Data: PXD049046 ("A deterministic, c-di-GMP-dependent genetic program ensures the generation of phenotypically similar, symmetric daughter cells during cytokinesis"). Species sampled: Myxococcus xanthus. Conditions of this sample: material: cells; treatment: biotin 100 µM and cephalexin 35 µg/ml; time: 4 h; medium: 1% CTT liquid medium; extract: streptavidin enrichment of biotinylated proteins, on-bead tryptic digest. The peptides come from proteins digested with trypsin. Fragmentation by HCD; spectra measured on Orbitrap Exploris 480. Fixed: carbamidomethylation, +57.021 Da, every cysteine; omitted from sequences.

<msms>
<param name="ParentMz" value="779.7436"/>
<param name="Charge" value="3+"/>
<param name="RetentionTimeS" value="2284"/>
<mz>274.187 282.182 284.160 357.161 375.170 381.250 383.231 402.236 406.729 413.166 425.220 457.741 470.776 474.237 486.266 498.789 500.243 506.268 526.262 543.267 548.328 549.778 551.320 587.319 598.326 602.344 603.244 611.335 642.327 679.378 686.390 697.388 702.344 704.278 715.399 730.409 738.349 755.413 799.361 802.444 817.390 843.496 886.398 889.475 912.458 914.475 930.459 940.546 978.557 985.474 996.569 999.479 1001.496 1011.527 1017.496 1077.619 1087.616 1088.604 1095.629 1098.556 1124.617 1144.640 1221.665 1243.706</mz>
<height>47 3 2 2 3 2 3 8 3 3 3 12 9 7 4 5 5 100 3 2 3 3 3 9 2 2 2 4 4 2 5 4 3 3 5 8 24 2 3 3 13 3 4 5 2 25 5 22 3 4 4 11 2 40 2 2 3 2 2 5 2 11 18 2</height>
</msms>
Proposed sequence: LTCVIDDISVPLPPMVTPDVR
Probability correct: 99%
Modified residues: only the fixed ones
Elemental formula: C103H173N25O32S2
Theoretical neutral mass: 2336.2120 Da
Explained intensity: 60%
Backbone bonds with an ion: 12 of 20
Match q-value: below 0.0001
Measured neutral mass: 2336.209 Da
Annotation:
y2+: 274.187
y4+: 486.266
y8+: 914.475
y8++: 457.741
y9+: 1011.527
y9++: 506.268
y10+: 1124.617
y11+: 1221.665
y11++: 611.335
b3+: 375.170
b4+: 474.237
b5+: 587.319
b6+: 702.344
b8+: 930.459
b9+: 1017.496
b3-H2O+: 357.161
b7-H2O+: 799.361
b9-H2O+: 999.479
b10-H2O+: 1098.556
internal SVP: 284.160
internal PPMV: 425.220
Probably mixed in: VLAGSSTVPIAVVGFPLGASLPSAK [z=3] - y4+ 402.236, b8+ 715.399, y8+ 730.409, y9+ 843.496, y10+ 940.546, b11+ 996.569, y11+ 1087.616, y12+ 1144.640, y13+ 1243.706